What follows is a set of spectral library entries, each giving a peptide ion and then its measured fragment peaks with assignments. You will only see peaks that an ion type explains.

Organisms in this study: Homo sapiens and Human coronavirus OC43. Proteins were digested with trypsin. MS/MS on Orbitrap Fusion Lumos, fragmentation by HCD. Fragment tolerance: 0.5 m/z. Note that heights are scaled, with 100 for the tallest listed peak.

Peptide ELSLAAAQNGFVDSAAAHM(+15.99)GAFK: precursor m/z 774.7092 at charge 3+
215.1,76% a(2)
243.1,36% b(2)
294.2,33% y(2)
312.1,52% b(3)-18
330.2,35% b(3)
610.8,35% y(12)^2
706.2,47% y(6)
713.1,48% y(14)^2
770.2,63% y(15)^2
869.7,92% y(17)^2
904.9,73% y(18)^2
940.9,100% y(19)^2
1006.6,49% y(10) or b(21)-17^2
1084.5,43% b(11)-18
1121.5,50% y(11)
1220.5,43% y(12)
1221.7,34% y(12) iso1
Match probability: 99%

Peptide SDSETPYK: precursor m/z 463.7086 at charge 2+
129.1,37% y(1)-18
136.1,42% immonium Y
147.1,38% y(1)
175.1,73% a(2)
203.1,63% b(2)
272.2,73% b(3)-18
407.4,100% y(3)
508.3,35% y(4)
724.2,61% y(6)
Match probability: 98%

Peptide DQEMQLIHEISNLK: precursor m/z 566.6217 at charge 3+
147.0,20% y(1)
226.1,25% b(2)-18
242.1,25% y(2)-18
244.2,63% b(2)
260.2,23% y(2)
373.2,23% b(3)
420.9,61% y(7)^2
461.3,17% y(4)
477.4,39% y(8)^2
498.3,38% b(8)^2
533.9,40% y(9)^2
597.8,20% y(10)^2
663.7,100% y(11)^2
703.4,33% y(6)
728.4,52% y(12)^2
840.4,58% y(7)
841.3,23% y(7) iso1
953.4,32% y(8)
Match probability: 99%

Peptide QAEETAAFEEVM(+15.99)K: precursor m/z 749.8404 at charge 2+
183.0,37% b(2)-17
200.2,51% b(2)
294.2,50% y(2)
312.2,100% b(3)-17
329.1,33% b(3)
393.2,37% y(3)
798.3,40% y(6)
869.2,35% y(7)
940.3,36% y(8)
Match probability: 99%